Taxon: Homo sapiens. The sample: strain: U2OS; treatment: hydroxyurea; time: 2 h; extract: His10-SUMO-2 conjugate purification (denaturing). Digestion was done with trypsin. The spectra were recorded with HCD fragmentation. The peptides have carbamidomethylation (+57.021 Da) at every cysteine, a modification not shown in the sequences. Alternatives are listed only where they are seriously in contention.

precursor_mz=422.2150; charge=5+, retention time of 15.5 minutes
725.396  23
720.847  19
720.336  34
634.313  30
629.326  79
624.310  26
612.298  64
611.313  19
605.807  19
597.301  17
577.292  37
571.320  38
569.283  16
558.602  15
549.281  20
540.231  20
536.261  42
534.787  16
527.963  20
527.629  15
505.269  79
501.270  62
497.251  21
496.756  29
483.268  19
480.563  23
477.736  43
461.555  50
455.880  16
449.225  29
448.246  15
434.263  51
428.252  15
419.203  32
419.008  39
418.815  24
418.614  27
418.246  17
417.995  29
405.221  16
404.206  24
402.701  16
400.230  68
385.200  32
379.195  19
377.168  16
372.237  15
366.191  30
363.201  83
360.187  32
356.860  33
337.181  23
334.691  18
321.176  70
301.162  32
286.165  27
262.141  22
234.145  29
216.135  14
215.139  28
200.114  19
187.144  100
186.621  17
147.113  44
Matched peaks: 147.11 (y1); 234.15 (y2); 321.18 (y3); 434.26 (y4); 571.32 (y5); 286.17 (y5++); 334.69 (y6++); 725.40 (y7); 363.20 (y7++); 449.23 (y9++); 477.74 (y10++); 536.26 (y16+++); 200.11 (b1); 301.16 (b2); 400.23 (b3); 448.25 (b7++); 505.27 (b8++); 337.18 (b8+++); 366.19 (b9+++); 577.29 (b10++); 385.20 (b10+++); 605.81 (b11++); 404.21 (b11+++); 634.31 (b12++); 461.56 (b13+++); 720.34 (b14++); 480.56 (b14+++); 558.60 (b16+++); 216.14 (y2-H2O); 483.27 (b4-H2O); 496.76 (b8-NH3++); 372.24 (a3); 418.61 (parent-H2O^5); 405.22 (int. GPHI); 418.82 (parent-H2O^5 isotope)
Rank 1: [Carbamyl]-RTVTHRTNSGGGDGPHISSK, almost certain, 99%
Error: +3.4 ppm
Intensity explained: 58%
Protein's organism: Homo sapiens
Precursor neutral mass: 2106.039 Da
Residues whose order the peaks leave open: H5-T7